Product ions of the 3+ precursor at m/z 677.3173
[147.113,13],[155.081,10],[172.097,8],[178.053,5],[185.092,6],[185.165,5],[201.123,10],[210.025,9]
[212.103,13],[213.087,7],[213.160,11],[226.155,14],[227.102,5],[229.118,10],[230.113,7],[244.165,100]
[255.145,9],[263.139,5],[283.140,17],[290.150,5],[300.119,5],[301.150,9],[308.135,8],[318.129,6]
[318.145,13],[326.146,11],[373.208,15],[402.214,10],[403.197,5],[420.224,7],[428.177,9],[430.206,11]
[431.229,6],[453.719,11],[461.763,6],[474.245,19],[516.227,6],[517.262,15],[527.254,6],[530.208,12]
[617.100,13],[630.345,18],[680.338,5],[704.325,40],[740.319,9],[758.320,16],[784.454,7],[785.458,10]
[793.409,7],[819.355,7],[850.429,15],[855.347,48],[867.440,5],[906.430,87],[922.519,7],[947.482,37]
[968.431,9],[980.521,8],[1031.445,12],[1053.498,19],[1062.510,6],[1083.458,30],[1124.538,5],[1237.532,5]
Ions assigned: no assignments
Proposed peptides: no peptide assigned
Neutral mass: 2028.930 Da

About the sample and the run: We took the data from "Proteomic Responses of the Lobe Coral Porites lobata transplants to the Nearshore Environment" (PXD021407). The sample was sourced from Porites lobata. Coral host S9 fraction in 6 M urea, centrifuged to remove zooxanthellae; reduced, alkylated, trypsin-digested; nanoLC C18 (5-35% acetonitrile, 90 min) on Q Exactive, top-20 DDA, triplicate injections, QC every 5th injection. Recorded for this sample: material: coral fragment; extract: host S9 post-mitochondrial protein fraction, tryptic digest. Digestion protease: trypsin. Mass spectrometer Q Exactive, fragmentation HCD.